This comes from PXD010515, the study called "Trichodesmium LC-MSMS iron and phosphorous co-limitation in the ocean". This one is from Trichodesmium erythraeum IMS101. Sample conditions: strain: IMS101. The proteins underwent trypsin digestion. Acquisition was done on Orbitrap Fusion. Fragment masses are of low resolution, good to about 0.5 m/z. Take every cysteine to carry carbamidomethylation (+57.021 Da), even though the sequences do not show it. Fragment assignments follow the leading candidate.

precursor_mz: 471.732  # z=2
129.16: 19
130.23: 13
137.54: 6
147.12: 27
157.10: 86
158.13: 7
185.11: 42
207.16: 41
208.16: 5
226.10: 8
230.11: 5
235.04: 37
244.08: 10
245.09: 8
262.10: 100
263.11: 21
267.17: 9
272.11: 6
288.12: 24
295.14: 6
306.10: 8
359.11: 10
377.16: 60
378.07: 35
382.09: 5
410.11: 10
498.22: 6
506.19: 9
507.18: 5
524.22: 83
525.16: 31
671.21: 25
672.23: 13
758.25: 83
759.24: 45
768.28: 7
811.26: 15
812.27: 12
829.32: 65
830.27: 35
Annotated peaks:
| m/z | ion |
|---|---|
| 147.12 | y1 |
| 262.10 | y2 |
| 377.16 | y3 |
| 524.22 | y4 |
| 671.21 | y5 |
| 758.25 | y6 |
| 829.32 | y7 |
| 185.11 | b2 |
| 272.11 | b3 |
| 129.16 | y1-H2O |
| 359.11 | y3-H2O |
| 506.19 | y4-H2O |
| 811.26 | y7-H2O |
| 157.10 | a2 |
| 768.28 | a7 |
| 244.08 | a3 or y2-H2O |
| 525.16 | y4+i |
| 672.23 | y5+i |
| 759.24 | y6+i |
| 830.27 | y7+i |
Candidates:
- IASFFDDK (prob. 99%)
Modifications: none; Calculated mass: 941.4494 Da; Share of listed intensity explained: 74%; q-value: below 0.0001; Observed mass: 941.449 Da